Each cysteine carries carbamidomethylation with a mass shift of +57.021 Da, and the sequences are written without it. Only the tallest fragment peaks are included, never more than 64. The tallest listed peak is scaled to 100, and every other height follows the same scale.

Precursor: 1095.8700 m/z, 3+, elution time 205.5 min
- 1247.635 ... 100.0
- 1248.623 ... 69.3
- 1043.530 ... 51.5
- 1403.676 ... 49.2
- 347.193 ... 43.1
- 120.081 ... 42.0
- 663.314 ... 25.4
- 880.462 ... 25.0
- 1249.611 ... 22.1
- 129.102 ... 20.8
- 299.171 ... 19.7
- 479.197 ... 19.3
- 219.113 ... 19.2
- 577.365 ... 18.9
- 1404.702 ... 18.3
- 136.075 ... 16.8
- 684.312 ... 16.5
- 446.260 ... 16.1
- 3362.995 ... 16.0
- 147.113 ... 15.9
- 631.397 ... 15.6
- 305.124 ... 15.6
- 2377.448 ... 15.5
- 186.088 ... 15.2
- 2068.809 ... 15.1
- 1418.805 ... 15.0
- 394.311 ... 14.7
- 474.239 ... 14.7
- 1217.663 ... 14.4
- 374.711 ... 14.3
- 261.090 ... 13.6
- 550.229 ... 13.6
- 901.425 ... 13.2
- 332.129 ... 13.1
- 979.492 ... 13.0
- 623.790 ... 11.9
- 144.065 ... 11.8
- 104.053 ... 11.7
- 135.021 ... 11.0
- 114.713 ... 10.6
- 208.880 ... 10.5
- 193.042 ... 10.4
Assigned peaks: 147.11 is y1, 347.19 is y3, 446.26 is y4, 880.46 is y8, 1043.53 is y9, 1247.64 is y11, 219.11 is b2, 479.20 is b4, 550.23 is b5, 663.31 is b6, 129.10 is y1-H2O, 901.43 is b9-H2O, 186.09 is int(GQ), 261.09 is int(ME), 299.17 is int(IGQ), 332.13 is int(MEA), 104.05 is M immonium, 120.08 is F immonium, 136.08 is Y immonium
Rank 1: AFMEALQAGADISMIGQFGVGFYSAYLVAEK as its M+1 isotope
Confidence in the match: more likely than not
Competing matches: AFMEALQAGADISMIGQ(deam)FGVGFYSAYLVAEK, less likely
Measured neutral mass: 3284.588 Da (M+1 peak)

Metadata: The sample was prepared from Homo sapiens. The sample: material: prostate tissue, FFPE radical prostatectomy; method: Super-SILAC spike-in standard, Q Exactive; extract: whole cell protein extract, FASP digest, SAX fractionation. The protein sample was treated with trypsin for digestion. Fragmentation was carried out by HCD.